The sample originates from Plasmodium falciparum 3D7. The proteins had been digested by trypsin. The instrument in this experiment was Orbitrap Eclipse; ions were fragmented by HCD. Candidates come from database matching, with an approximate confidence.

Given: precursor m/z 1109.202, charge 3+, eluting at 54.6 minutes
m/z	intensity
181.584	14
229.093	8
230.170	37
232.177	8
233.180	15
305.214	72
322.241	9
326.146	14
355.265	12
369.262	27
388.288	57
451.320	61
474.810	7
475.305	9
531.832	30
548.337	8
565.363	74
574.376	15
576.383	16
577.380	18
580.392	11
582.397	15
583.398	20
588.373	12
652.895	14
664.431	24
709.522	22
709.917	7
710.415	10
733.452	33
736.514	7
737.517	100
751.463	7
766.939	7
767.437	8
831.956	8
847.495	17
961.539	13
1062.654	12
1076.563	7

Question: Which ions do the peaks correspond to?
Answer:
| m/z | ion |
|---|---|
| 451.320 | y1+ |
| 565.363 | y2+ |
| 664.431 | y3+ |
| 737.517 | b1+ |
| 369.262 | b1++ |
| 474.810 | b3++ |
| 1062.654 | b4+ |
| 531.832 | b4++ |
| 588.373 | b5++ |
| 652.895 | b6++ |
| 709.917 | b7++ |
| 766.939 | b8++ |
| 548.337 | y2-NH3+ |
| 733.452 | y4-H3PO4+ |
| 847.495 | y5-H3PO4+ |
| 961.539 | y6-H3PO4+ |
| 709.522 | a1+ |
| 229.093 | internal NN |
| 326.146 | internal PNN |
| 305.214 | intact tag |
| 710.415 | b7++ M+1 |
| 767.437 | b8++ M+1 |

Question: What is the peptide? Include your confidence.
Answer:
1) (+304.21)-K(+304.21)PNNIENNEESNC(+57.02)DNNS(+79.97)VNK(+304.21) (99%)

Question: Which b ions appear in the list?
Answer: b1, b3, b4, b5, b6, b7 and b8.

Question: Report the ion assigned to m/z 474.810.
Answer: For m/z 474.810, the assignment is b3++: the first 3 residues (KPN), charge 2+.

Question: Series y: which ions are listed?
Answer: y1, y2 and y3.